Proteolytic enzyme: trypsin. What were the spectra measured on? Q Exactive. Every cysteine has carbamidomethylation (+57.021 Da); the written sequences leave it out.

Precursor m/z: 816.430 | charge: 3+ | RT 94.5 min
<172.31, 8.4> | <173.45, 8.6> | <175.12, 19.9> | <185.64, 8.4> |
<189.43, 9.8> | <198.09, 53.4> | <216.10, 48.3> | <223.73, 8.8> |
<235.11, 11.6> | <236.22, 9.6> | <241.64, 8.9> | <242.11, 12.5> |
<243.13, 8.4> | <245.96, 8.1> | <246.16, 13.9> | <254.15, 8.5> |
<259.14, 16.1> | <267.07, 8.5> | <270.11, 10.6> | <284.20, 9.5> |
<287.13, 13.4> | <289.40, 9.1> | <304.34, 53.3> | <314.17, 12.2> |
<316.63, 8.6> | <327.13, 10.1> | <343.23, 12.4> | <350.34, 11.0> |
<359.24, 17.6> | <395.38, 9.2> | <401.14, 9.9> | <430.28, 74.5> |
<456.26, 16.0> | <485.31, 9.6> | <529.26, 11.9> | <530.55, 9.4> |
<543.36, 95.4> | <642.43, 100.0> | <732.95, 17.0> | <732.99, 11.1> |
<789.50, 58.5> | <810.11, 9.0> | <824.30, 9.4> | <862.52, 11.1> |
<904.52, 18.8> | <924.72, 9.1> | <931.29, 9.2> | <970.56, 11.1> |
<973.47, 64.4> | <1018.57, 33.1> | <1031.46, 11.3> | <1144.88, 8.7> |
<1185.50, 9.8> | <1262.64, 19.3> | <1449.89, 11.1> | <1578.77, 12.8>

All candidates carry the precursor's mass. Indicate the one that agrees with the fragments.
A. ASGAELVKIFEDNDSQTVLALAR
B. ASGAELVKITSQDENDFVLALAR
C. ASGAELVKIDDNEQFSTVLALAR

B.

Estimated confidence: 0.99
Assigned peaks:
175.12,y1
246.16,y2
359.24,y3
430.28,y4
543.36,y5
642.43,y6
789.50,y7
904.52,y8
1018.57,y9
1262.64,y11
1578.77,y14
216.10,b3
287.13,b4
529.26,b6
970.56,b10
198.09,b3-H2O
259.14,a4
243.13,internal EL
284.20,internal VLA
314.17,internal AEL
343.23,internal KIT